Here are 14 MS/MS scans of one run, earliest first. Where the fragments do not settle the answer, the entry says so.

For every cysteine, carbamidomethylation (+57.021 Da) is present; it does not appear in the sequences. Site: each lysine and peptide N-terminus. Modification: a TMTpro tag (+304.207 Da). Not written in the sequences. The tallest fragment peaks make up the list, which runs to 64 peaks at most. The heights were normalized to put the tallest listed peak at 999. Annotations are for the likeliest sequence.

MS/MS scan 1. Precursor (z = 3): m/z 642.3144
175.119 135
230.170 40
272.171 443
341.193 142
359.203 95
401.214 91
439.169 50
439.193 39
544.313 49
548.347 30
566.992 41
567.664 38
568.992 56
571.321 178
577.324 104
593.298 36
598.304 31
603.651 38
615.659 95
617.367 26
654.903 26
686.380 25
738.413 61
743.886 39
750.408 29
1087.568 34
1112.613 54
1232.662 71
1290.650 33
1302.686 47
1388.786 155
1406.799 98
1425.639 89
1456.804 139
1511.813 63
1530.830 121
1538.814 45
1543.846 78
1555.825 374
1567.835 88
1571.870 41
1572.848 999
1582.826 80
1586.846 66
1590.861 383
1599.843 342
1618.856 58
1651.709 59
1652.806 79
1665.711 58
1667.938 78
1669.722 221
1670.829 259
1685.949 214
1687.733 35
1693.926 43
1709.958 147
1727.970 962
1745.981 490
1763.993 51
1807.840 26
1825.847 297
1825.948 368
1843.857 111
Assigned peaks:
* 175.119 = y1+ +R
* 272.171 = y2+ +P
* 439.169 = y3+ +S(+79.97)
* 548.347 = b2+ +SR
* 743.886 = b7++
* 341.193 = y3-H3PO4+
* 1112.613 = y7-H3PO4+
* 617.367 = b3-H3PO4+
* 1388.786 = b7-H3PO4+
Leading candidate: SRS(+79.97)SHKDS(+79.97)PR
Probability correct: 80%
Alternative assignments: S(+79.97)RSSHKDS(+79.97)PR [5%]; SRSS(+79.97)HKDS(+79.97)PR [5%]
The doubt is over which residue is modified.

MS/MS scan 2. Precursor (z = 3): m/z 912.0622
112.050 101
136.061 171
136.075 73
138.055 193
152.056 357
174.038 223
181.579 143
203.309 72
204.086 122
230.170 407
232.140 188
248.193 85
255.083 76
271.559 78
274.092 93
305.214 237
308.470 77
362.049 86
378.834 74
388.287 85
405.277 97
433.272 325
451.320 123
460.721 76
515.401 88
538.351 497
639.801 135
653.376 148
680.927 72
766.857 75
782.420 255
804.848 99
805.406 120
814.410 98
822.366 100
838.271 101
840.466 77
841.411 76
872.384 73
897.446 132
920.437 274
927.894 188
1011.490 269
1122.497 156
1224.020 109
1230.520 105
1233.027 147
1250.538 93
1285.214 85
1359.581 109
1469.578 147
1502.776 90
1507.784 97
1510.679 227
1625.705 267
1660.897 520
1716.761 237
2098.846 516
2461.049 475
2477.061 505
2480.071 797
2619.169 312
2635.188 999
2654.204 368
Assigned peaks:
* 451.320 = y1+ +K
* 538.351 = y2+ +S
* 653.376 = y3+ +D
* 782.420 = y4+ +E
* 897.446 = y5+ +D
* 1011.490 = y6+ +N
* 433.272 = b1+ +Q
* 805.406 = b5+
* 920.437 = b6+ +D
* 1122.497 = b8+ +SD
* 639.801 = b9++ +R
* 1716.761 = y12-H3PO4+
* 1510.679 = b11-H3PO4+
* 1625.705 = b12-H3PO4+
* 927.894 = b14-H3PO4++
* 2098.846 = b16-H3PO4+
* 405.277 = a1+
* 136.075 = imm. Y
* 305.214 = intact tag
Leading candidate: QNGSNDSDRYS(+79.97)DNDEDSK
Probability correct: 95%
Alternative assignments: none found
PTMs: phosphorylation on S11
Molecular formula: C93[13C]14H167N28[15N]4O49P
Stretches of unproven order: N2-N5, S7-D8, Y10-D12

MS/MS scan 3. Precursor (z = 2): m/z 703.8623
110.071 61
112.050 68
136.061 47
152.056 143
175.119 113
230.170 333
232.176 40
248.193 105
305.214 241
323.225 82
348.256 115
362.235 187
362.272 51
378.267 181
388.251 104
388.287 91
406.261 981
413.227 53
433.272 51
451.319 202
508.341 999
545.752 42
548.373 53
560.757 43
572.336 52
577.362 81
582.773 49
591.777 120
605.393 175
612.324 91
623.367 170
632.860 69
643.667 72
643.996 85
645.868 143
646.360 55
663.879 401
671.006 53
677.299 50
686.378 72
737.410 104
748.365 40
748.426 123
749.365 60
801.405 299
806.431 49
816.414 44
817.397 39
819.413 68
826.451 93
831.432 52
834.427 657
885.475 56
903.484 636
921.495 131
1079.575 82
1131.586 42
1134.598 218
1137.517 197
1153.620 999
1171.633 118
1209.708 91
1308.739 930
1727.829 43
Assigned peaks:
* 451.319 = y1+ +K
* 508.341 = y2+ +G
* 623.367 = y3+ +D
* 737.410 = y4+ +N
* 406.261 = b1+ +T
* 806.431 = y5-H3PO4+
* 903.484 = y6-H3PO4+
* 572.336 = b3-H3PO4+
* 686.378 = b4-H3PO4+
* 801.405 = b5-H3PO4+
* 378.267 = a1+
* 305.214 = intact tag
Leading candidate: TPS(+79.97)NDGK
Probability correct: 98%
Alternative assignments: none found
PTMs: phosphorylation on S3
Molecular formula: C44[13C]14H98N11[15N]4O22P
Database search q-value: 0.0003
Stretches of unproven order: P2-S3

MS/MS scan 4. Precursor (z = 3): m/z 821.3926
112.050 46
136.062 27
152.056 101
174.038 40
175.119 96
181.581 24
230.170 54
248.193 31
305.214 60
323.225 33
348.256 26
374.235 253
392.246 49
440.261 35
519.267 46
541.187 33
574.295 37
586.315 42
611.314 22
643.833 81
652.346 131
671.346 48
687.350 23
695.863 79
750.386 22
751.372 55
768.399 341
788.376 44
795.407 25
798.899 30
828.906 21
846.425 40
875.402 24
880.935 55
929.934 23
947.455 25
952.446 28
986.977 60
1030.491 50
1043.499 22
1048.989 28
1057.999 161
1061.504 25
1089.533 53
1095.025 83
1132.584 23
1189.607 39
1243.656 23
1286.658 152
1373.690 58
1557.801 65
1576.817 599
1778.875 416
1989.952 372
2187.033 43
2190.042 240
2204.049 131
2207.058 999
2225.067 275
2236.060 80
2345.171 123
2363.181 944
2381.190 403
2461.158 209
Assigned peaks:
* 175.119 = y1+ +R
* 574.295 = y5+
* 671.346 = y6+ +P
* 768.399 = y7+ +P
* 652.346 = y12++
* 695.863 = y13++ +S
* 1576.817 = y15+ +SV
* 846.425 = y16++ +D
* 392.246 = b1+ +S
* 750.386 = y7-H2O+
* 751.372 = y7-NH3+
* 1132.584 = y10-NH3+
* 1189.607 = y11-NH3+
* 1286.658 = y12-NH3+
* 643.833 = y12-NH3++
* 1373.690 = y13-NH3+
* 687.350 = y13-NH3++
* 880.935 = y17-H3PO4++
* 986.977 = y19-H3PO4++
* 586.315 = b3-H2O+
* 788.376 = b5-H3PO4+
* 875.402 = b6-H3PO4+
* 1061.504 = b8-H3PO4+
* 798.899 = b13-H3PO4++
* 305.214 = intact tag
Leading candidate: SPDS(+79.97)DSVSPGPQRPPPSSQR
Probability correct: 95%
Alternative assignments: none found
PTMs: phosphorylation on S4
Molecular formula: C93[13C]7H162N29[15N]2O39P
Stretches of unproven order: P2-S4, S6-V7, P9-R13, P16-Q19

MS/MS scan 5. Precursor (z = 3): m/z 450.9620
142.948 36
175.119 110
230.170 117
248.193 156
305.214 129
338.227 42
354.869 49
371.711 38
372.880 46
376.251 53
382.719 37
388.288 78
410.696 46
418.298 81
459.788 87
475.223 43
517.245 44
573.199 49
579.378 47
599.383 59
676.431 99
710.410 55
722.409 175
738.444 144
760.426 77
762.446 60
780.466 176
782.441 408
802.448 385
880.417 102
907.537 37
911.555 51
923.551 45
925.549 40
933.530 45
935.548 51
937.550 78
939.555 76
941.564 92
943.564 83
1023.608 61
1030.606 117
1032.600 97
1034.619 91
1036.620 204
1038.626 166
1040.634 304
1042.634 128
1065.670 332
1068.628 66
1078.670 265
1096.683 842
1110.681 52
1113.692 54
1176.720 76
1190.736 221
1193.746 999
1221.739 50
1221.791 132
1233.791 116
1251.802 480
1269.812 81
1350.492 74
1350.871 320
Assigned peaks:
* 579.378 = y3+ +GAK
* 676.431 = y4+ +P
* 418.298 = b1+ +I
* 338.227 = b3++ +TR
* 1350.871 = precursor+
* 305.214 = intact tag
Leading candidate: ITRPGAK
Probability correct: 90%
Alternative assignments: none found
PTMs: only the fixed ones
Molecular formula: C48[13C]14H109N13[15N]4O15
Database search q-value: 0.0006
Stretches of unproven order: T2-R3, G5-K7

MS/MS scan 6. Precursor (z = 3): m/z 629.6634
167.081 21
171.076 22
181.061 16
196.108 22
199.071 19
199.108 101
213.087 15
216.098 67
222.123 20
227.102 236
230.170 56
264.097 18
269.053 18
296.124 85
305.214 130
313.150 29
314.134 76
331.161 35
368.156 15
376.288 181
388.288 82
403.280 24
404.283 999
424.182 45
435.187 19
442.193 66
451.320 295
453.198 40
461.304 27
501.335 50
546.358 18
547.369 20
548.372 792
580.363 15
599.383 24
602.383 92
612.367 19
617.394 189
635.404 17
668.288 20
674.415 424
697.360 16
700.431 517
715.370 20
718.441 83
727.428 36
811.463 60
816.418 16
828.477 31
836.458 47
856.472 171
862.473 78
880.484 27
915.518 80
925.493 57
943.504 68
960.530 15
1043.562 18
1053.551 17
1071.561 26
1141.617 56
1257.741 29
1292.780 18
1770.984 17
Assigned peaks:
* 451.320 = y1+ +K
* 548.372 = y2+ +P
* 715.370 = y3+ +S(+79.97)
* 816.418 = y4+ +T
* 404.283 = b1+ +V
* 501.335 = b2+ +P
* 727.428 = b4+ +EP
* 856.472 = b5+ +E
* 943.504 = b6+ +S
* 1071.561 = b7+ +Q
* 617.394 = y3-H3PO4+
* 697.360 = y3-H2O+
* 718.441 = y4-H3PO4+
* 612.367 = b3-H2O+
* 925.493 = b6-H2O+
* 1053.551 = b7-H2O+
* 376.288 = a1+
* 602.383 = a3+
* 828.477 = a5+
* 1043.562 = a7+
* 199.108 = int(PE-CO)
* 216.098 = int(SQ)
* 227.102 = int(PE)
* 269.053 = int(TS(+79.97))
* 296.124 = int(PES-H2O)
* 314.134 = int(PES)
* 442.193 = int(PESQ)
* 453.198 = int(PEPE)
* 668.288 = int(PEPESQ)
* 305.214 = intact tag
Leading candidate: VPEPESQTS(+79.97)PK
Probability correct: 98%
Alternative assignments: none found
PTMs: phosphorylation on S9
Molecular formula: C67[13C]14H134N15[15N]4O29P
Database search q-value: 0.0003
Stretches of unproven order: E3-P4

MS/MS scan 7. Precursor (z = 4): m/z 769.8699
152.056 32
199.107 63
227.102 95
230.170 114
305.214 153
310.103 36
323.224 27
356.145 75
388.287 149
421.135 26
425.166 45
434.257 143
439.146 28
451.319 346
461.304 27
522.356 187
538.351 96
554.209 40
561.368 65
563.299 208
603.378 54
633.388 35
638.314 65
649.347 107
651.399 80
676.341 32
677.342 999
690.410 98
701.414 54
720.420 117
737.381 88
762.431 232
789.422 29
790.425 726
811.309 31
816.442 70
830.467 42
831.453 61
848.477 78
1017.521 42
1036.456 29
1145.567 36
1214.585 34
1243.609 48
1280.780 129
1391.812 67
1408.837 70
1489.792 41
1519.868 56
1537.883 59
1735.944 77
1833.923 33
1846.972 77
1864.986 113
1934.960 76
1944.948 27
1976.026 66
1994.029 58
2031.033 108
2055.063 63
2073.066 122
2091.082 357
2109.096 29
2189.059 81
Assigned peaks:
* 451.319 = y1+ +K
* 522.356 = y2+ +A
* 651.399 = y3+ +E
* 434.257 = b1+ +E
* 563.299 = b2+ +E
* 677.342 = b3+ +N
* 790.425 = b4+ +L
* 1145.567 = b7+ +PEE
* 633.388 = y3-H2O+
* 720.420 = y4-H3PO4+
* 848.477 = y5-H3PO4+
* 1280.780 = y6-H3PO4+
* 1408.837 = y7-H3PO4+
* 1489.792 = y7-NH3+
* 1537.883 = y8-H3PO4+
* 1833.923 = y10-H3PO4+
* 2189.059 = y13-H3PO4+
* 1214.585 = b8-H3PO4+
* 649.347 = a3+
* 762.431 = a4+
* 199.107 = int(PE-CO)
* 227.102 = int(PE)
* 356.145 = int(PEE)
* 561.368 = int(QK)
* 690.410 = int(EQK)
* 305.214 = intact tag
Leading candidate: EENLPEES(+79.97)EEQKQS(+79.97)EAK
Probability correct: 99%
Alternative assignments: none found
PTMs: phosphorylation on S8 and phosphorylation on S14
Molecular formula: C105[13C]21H207N25[15N]6O52P2
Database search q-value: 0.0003
Stretches of unproven order: P5-E7, S8-S14

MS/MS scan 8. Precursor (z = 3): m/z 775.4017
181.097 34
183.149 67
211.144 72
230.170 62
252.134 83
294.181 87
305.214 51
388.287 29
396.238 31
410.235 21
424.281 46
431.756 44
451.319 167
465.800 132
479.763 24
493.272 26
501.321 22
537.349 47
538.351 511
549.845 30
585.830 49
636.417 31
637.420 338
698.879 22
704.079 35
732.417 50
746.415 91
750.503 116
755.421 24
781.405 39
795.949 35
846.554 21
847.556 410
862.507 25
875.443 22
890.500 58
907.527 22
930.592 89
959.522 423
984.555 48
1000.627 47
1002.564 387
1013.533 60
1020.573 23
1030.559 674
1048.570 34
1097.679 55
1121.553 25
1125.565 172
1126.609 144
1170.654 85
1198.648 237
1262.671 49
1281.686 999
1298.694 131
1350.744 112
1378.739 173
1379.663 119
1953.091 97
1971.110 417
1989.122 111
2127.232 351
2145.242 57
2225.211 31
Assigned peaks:
* 451.319 = y1+ +K
* 538.351 = y2+ +S
* 637.420 = y3+ +V
* 750.503 = y4+ +L
* 847.556 = y5+ +P
* 424.281 = y5++
* 410.235 = b4++
* 890.500 = b5+ +A
* 930.592 = y6-H3PO4+
* 465.800 = y6-H3PO4++
* 501.321 = y7-H3PO4++
* 549.845 = y8-H3PO4++
* 959.522 = b6-H3PO4+
* 1030.559 = b7-H3PO4+
* 1198.648 = b9-H3PO4+
* 1379.663 = b10-H3PO4+
* 862.507 = a5+
* 183.149 = int(PL-CO)
* 211.144 = int(PL)
* 305.214 = intact tag
Leading candidate: REQTAS(+79.97)APAT(+79.97)PLVSK
Probability correct: 99%
Alternative assignments: none found
PTMs: phosphorylation on S6 and phosphorylation on T10
Molecular formula: C82[13C]14H166N22[15N]4O35P2
Stretches of unproven order: R1-T4, S6-T10

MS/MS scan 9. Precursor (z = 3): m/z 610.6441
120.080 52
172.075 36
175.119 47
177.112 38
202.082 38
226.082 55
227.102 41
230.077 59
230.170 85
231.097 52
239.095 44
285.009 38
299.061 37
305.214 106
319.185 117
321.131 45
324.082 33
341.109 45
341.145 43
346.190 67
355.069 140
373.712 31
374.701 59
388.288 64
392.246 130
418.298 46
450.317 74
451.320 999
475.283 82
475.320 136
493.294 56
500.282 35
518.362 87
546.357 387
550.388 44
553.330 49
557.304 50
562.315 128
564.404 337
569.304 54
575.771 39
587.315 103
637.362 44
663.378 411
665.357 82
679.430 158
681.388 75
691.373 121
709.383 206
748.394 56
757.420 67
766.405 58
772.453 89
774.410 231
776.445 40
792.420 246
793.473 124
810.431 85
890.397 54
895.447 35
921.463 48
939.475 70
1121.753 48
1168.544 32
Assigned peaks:
* 451.320 = y1+ +K
* 564.404 = y2+ +L
* 679.430 = y3+ +D
* 793.473 = y4+ +N
* 392.246 = b1+ +S
* 493.294 = b2+ +T
* 776.445 = y4-NH3+
* 475.283 = b2-H2O+
* 562.315 = b3-H3PO4+
* 709.383 = b4-H3PO4+
* 810.431 = b5-H3PO4+
* 890.397 = b5-H2O+
* 939.475 = b6-H3PO4+
* 1168.544 = b8-H3PO4+
* 120.080 = imm. F
* 305.214 = intact tag
Leading candidate: STS(+79.97)FTENDLK
Probability correct: 95%
Alternative assignments: none found
PTMs: phosphorylation on S3
Molecular formula: C64[13C]14H127N14[15N]4O29P
Stretches of unproven order: S3-E6

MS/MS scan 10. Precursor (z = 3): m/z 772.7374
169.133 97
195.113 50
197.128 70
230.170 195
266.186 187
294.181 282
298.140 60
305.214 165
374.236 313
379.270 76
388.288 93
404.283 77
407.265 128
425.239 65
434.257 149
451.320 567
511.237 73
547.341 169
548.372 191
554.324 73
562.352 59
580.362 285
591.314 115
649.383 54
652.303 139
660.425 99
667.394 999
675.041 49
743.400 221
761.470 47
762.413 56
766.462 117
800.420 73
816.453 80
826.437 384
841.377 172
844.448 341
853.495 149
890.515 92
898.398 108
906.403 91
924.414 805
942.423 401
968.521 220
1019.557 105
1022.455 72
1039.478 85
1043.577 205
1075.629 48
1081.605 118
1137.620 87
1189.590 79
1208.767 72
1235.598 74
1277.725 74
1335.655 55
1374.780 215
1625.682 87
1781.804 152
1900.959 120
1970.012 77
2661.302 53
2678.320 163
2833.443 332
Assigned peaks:
* 451.320 = y1+ +K
* 580.362 = y2+ +E
* 667.394 = y3+ +S
* 766.462 = y4+ +V
* 853.495 = y5+ +S
* 968.521 = y6+ +D
* 1081.605 = y7+ +I
* 1277.725 = y9+ +PV
* 1374.780 = y10+ +P
* 841.377 = b5+
* 942.423 = b6+ +T
* 1039.478 = b7+ +P
* 1235.598 = b9+ +PV
* 562.352 = y2-H2O+
* 649.383 = y3-H2O+
* 652.303 = b3-H2O+
* 743.400 = b5-H3PO4+
* 844.448 = b6-H3PO4+
* 924.414 = b6-H2O+
* 1022.455 = b7-NH3+
* 1137.620 = b9-H3PO4+
* 169.133 = int(PV-CO)
* 195.113 = int(PP)
* 197.128 = int(PV)
* 294.181 = int(PPV)
* 407.265 = int(PPVI)
* 425.239 = int(PVID)
* 305.214 = intact tag
Leading candidate: S(+79.97)PTGNTPPVIDSVSEK
Probability correct: 98%
Alternative assignments: none found
PTMs: phosphorylation on S1
Molecular formula: C85[13C]14H165N20[15N]4O36P
Stretches of unproven order: S1-N5, P8-V9

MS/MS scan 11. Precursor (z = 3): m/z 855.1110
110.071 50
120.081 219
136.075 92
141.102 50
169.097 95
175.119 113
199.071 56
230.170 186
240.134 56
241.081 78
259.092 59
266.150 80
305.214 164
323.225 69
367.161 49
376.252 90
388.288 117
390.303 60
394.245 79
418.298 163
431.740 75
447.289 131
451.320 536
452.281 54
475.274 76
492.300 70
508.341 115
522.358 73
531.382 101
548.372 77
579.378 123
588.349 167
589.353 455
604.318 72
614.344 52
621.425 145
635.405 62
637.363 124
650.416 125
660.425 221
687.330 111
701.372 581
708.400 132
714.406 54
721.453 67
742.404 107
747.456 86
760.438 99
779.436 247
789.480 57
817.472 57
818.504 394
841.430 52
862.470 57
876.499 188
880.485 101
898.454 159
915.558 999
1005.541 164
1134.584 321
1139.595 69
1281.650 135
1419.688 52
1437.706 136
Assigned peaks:
* 451.320 = y1+ +K
* 579.378 = y2+ +Q
* 650.416 = y3+ +A
* 721.453 = y4+ +A
* 818.504 = y5+ +P
* 915.558 = y6+ +P
* 418.298 = b1+ +I
* 531.382 = b2+ +I
* 660.425 = b3+ +E
* 747.456 = b4+ +S
* 876.499 = b5+ +E
* 1005.541 = b6+ +E
* 1134.584 = b7+ +E
* 1281.650 = b8+ +F
* 1437.706 = b10-H3PO4+
* 390.303 = a1+
* 141.102 = int(PA-CO)
* 169.097 = int(PA)
* 240.134 = int(PAA)
* 241.081 = int(EE-H2O)
* 259.092 = int(EE)
* 266.150 = int(PPA)
* 120.081 = imm. F
* 305.214 = intact tag
Leading candidate: IIESEEEFSS(+79.97)LPPAAQK
Probability correct: 55%
Alternative assignments: IIESEEEFS(+79.97)SLPPAAQK [45%]
The doubt is over which residue is modified.

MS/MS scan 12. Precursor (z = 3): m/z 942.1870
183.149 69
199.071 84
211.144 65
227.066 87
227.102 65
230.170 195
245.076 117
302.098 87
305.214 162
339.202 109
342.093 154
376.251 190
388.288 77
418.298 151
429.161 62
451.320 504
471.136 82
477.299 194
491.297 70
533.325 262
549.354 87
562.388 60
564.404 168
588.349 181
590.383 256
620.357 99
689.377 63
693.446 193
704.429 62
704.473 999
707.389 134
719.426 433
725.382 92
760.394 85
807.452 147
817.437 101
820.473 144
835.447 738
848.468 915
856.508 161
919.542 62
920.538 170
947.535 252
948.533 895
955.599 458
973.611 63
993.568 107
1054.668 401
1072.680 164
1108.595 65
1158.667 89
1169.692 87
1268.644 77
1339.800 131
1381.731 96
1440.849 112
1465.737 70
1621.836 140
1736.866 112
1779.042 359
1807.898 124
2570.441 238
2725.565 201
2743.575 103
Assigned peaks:
* 451.320 = y1+ +K
* 704.473 = y3+ +PR
* 418.298 = b1+ +L
* 533.325 = b2+ +D
* 620.357 = b3+ +S
* 707.389 = b4+ +S
* 835.447 = b5+ +Q
* 948.533 = b6+ +L
* 1158.667 = b8+ +PL
* 955.599 = y6-H3PO4+
* 1054.668 = y7-H3PO4+
* 1169.692 = y8-H3PO4+
* 1339.800 = y10-H3PO4+
* 1440.849 = y11-H3PO4+
* 1779.042 = y14-H3PO4+
* 689.377 = b4-H2O+
* 817.437 = b5-H2O+
* 807.452 = a5+
* 920.538 = a6+
* 183.149 = int(LP-CO)
* 211.144 = int(LP)
* 339.202 = int(QLP)
* 305.214 = intact tag
Leading candidate: LDSSQLPLQTGLDVPAT(+79.97)PRK
Probability correct: 99%
Alternative assignments: none found
PTMs: phosphorylation on T17
Molecular formula: C109[13C]14H209N28[15N]4O40P
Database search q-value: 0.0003
Stretches of unproven order: P7-L8, Q9-T17, P18-R19

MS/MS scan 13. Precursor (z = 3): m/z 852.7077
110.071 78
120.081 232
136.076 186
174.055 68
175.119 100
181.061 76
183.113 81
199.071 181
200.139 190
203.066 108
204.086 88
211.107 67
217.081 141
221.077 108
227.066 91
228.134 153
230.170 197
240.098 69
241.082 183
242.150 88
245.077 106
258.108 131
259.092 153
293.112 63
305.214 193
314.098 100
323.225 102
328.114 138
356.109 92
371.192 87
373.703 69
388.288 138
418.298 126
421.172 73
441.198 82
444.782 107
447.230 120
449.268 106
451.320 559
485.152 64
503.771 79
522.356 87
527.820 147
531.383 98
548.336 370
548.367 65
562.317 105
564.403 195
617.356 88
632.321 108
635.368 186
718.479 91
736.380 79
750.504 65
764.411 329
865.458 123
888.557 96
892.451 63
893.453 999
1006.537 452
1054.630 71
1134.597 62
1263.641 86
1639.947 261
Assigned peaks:
* 221.077 = y2+ +DS
* 449.268 = b2+ +GS
* 548.336 = b3+ +V
* 635.368 = b4+ +S
* 764.411 = b5+ +E
* 893.453 = b6+ +E
* 1006.537 = b7+ +I
* 1134.597 = b8+ +Q
* 1263.641 = b9+ +E
* 203.066 = y2-H2O+
* 617.356 = b4-H2O+
* 865.458 = a6+
* 371.192 = int(EIQ)
* 136.076 = imm. Y
* 305.214 = intact tag
Leading candidate: GSVSEEIQEY(+79.97)LITDEEEDS
Probability correct: 65%
Alternative assignments: GSVSEEIQEYLIT(+79.97)DEEEDS [30%]
The doubt is over which residue is modified.

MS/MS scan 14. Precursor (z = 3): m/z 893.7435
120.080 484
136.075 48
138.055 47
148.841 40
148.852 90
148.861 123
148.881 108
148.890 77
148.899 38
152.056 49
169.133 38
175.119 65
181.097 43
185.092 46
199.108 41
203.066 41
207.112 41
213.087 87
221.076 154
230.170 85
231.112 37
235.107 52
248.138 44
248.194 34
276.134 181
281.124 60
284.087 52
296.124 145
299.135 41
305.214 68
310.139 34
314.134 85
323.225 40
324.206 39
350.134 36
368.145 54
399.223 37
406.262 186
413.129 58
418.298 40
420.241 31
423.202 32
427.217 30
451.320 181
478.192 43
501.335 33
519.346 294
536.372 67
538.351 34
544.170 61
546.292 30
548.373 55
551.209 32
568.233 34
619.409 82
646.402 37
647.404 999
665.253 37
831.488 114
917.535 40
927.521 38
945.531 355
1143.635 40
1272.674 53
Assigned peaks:
* 221.076 = y2+ +SD
* 368.145 = y3+ +F
* 406.262 = b1+ +T
* 519.346 = b2+ +L
* 647.404 = b3+ +Q
* 831.488 = b5+ +PS
* 945.531 = b6+ +N
* 1143.635 = b8+ +PT
* 1272.674 = b9+ +E
* 203.066 = y2-H2O+
* 350.134 = y3-H2O+
* 478.192 = y4-H2O+
* 501.335 = b2-H2O+
* 927.521 = b6-H2O+
* 619.409 = a3+
* 917.535 = a6+
* 181.097 = int(PT-H2O)
* 185.092 = int(PS)
* 199.108 = int(PT)
* 207.112 = int(FS-CO)
* 213.087 = int(PD)
* 235.107 = int(FS)
* 248.138 = int(FQ-CO)
* 276.134 = int(FQ)
* 281.124 = int(PSN-H2O)
* 296.124 = int(PDT-H2O)
* 299.135 = int(PSN)
* 314.134 = int(PDT)
* 423.202 = int(FQF)
* 427.217 = int(PDTL)
* 120.080 = imm. F
* 305.214 = intact tag
Leading candidate: TLQPSNPTEGS(+79.97)NPDTLFQFSD
Probability correct: 50%
Alternative assignments: TLQPSNPTEGSNPDT(+79.97)LFQFSD [35%]
The doubt is over which residue is modified.

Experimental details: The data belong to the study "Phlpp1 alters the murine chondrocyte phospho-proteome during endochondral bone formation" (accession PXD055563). Sample source (organism): Mus musculus. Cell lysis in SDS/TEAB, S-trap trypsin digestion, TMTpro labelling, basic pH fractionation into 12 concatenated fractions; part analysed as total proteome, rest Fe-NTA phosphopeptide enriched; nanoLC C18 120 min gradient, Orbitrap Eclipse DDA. Sample details: material: chondrocytes; extract: phosphopeptide enriched (Fe-NTA); fraction: 04. Digestion enzyme: trypsin.